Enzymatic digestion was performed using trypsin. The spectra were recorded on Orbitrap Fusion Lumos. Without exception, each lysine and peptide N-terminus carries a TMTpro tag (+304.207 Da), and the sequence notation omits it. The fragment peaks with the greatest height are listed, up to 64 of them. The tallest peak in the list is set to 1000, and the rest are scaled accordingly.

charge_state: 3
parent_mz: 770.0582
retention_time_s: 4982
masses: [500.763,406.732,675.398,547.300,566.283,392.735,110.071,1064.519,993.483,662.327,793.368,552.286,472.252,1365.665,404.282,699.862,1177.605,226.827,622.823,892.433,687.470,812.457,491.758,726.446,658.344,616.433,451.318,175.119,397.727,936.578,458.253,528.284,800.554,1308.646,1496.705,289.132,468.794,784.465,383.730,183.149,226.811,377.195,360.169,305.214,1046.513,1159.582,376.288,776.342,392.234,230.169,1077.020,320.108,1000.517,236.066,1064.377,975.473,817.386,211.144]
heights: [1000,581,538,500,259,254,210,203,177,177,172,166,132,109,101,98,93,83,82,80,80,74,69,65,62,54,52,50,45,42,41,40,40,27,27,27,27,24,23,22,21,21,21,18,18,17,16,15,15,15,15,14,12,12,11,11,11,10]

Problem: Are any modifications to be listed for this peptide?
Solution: Yes. Modification list: deamidation on N14.

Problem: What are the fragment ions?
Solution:
m/z 175.119: y1 +R
m/z 377.195: y3 +AM
m/z 547.300: y5 +GL
m/z 662.327: y6 +N[Deamidated]
m/z 793.368: y7 +M
m/z 892.433: y8 +V
m/z 993.483: y9 +T
m/z 1064.519: y10 +A
m/z 1177.605: y11 +L
m/z 1308.646: y12 +M
m/z 1365.665: y13 +G
m/z 1496.705: y14 +M
m/z 817.386: y15(2+) +H
m/z 404.282: b1 +V
m/z 675.398: b4 +VGD
m/z 812.457: b5 +H
m/z 406.732: b5(2+)
m/z 472.252: b6(2+) +M
m/z 1000.517: b7 +G
m/z 500.763: b7(2+)
m/z 566.283: b8(2+) +M
m/z 622.823: b9(2+) +L
m/z 658.344: b10(2+) +A
m/z 289.132: y2-NH3
m/z 360.169: y3-NH3
m/z 776.342: y7-NH3
m/z 975.473: y9-H2O
m/z 1046.513: y10-H2O
m/z 397.727: b5-H2O(2+)
m/z 491.758: b7-H2O(2+)
m/z 699.862: b11-H2O(2+)
m/z 376.288: a1
m/z 784.465: a5
m/z 320.108: internal-MGM
m/z 110.071: imm H
m/z 305.214: intact tag

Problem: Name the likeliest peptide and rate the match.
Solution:
#1 VVGDHMGMLATVMN[Deamidated]GLAMR | 0.99

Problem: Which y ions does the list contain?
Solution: y1, y3, y5, y6, y7, y8, y9, y10, y11, y12, y13, y14 and y15.

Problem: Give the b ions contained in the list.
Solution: b1, b4, b5, b6, b7, b8, b9 and b10.

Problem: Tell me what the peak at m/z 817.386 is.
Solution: The signal at m/z 817.386 corresponds to y15(2+), namely the last 15 residues (HMGMLATVMNGLAMR), charge 2+.

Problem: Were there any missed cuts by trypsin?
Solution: No.